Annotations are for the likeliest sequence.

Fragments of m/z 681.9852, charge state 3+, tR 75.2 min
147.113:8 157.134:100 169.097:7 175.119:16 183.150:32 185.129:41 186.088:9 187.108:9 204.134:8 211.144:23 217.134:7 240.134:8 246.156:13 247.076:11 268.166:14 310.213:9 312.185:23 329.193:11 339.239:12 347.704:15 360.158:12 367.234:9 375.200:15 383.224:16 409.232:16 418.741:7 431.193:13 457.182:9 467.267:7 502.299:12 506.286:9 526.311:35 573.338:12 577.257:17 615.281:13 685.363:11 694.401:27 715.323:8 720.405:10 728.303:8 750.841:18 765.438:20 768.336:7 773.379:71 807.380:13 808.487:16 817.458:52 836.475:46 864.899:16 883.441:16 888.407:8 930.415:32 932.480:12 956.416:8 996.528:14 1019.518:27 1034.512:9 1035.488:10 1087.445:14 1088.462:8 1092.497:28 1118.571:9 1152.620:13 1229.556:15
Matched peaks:
ion	m/z
y1	175.119
y2	246.156
y3	375.200
y5	577.257
y7	773.379
y8	888.407
y10	1092.497
y11	1229.556
y11²⁺	615.281
y13²⁺	715.323
y14²⁺	750.841
y15²⁺	807.380
y16²⁺	864.899
y17²⁺	930.415
b2	185.129
b4	431.193
a2	157.134
internal IMD	360.158
internal HGFD	457.182
Match: AIMDIAAEHGFDPVSDEAR [secure]
Elemental formula: C87H134N24O31S | Calculated monoisotopic mass: 2042.9368 Da | Mass error: -1.5 ppm | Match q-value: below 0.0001 | Source protein: Protein EcsC (Pden_3624, A1B847) | Residues: 144-162 | Protein's organism: Paracoccus denitrificans | Order not shown by the fragments: A1-I2, A7-E8, G10-F11, P13-V14, S15-D16

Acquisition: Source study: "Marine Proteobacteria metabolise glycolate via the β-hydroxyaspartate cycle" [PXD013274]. Organism of origin: Paracoccus denitrificans PD1222. Conditions of this sample: strain: PD1222; material: cells; time: mid-exponential phase; extract: SDS lysate, tryptic peptides (SP3). Enzyme: trypsin. Data acquired on Q Exactive.